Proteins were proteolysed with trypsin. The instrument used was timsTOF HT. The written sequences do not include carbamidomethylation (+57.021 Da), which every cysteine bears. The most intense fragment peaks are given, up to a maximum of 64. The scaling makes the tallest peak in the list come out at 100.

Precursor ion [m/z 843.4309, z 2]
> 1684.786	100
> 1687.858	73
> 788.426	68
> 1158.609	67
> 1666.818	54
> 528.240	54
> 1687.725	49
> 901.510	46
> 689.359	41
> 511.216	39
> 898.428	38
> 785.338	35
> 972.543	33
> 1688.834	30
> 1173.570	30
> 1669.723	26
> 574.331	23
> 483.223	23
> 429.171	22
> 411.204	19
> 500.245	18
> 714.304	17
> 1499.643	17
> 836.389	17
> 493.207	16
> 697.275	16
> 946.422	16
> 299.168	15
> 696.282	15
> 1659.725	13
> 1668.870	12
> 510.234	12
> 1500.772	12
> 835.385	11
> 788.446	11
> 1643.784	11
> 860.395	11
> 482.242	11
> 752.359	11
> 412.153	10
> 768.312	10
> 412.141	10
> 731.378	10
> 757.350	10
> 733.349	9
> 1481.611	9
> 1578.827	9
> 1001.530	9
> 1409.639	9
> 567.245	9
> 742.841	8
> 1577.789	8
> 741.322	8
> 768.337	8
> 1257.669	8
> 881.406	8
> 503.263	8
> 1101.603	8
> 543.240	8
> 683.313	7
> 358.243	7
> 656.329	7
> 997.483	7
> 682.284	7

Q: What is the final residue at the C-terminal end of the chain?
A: Residue: arginine (R).

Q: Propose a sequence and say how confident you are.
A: GGANEVGEAIVDSQALR, probability 0.99

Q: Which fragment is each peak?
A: 412.141 b(5)-NH3; 429.171 b(5); 500.245 a(6); 510.234 b(6)-H2O; 511.216 b(6)-NH3; 528.240 b(6); 567.245 b(7)-H2O; 574.331 y(5); 689.359 y(6); 697.275 b(8)-NH3; 714.304 b(8); 757.350 a(9); 768.312 b(9)-NH3; 785.338 b(9); 788.426 y(7); 881.406 b(10)-NH3; 898.428 b(10); 901.510 y(8); 972.543 y(9); 997.483 b(11); 1101.603 y(10); 1158.609 y(11); 1257.669 y(12); 1500.772 y(14)